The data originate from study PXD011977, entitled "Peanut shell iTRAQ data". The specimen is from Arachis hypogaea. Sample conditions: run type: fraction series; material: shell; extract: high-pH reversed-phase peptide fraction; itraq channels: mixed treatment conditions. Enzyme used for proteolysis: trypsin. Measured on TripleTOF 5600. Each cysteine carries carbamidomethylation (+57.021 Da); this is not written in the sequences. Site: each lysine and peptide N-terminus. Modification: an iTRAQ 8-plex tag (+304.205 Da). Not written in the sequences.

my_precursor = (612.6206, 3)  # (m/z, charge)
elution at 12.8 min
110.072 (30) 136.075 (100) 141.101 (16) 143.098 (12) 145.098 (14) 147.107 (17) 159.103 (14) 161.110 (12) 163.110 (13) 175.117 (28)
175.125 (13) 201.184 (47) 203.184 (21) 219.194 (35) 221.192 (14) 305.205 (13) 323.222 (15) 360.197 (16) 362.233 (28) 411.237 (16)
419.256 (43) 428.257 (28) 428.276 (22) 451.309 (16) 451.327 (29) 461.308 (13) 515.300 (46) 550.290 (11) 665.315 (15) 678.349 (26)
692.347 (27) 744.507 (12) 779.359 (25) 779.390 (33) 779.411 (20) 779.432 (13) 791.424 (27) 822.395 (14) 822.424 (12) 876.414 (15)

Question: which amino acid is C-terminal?
Arginine, written R.

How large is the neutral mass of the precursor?
A neutral mass of 1834.840 Da follows from (m/z − 1.00728) × 3.

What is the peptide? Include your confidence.
GGMDNYDTYSPGVR
How sure: secure, 99%

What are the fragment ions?
136.075 [Imm-Y], 515.300 [y5+], 419.256 [b2+], 175.117 [y1+], 362.233 [b1+], 428.257 [y4+], 678.349 [y6+], 779.359 [b5+], 779.411 [y7+], 411.237 [y4-NH3+], 876.414 [y8-H2O+], 665.315 [b4+], 550.290 [b3+]

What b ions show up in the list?
b1, b2, b3, b4 and b5.

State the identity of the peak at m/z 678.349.
mz=678.349; ion=y6+; description=the last 6 residues (YSPGVR), charge 1+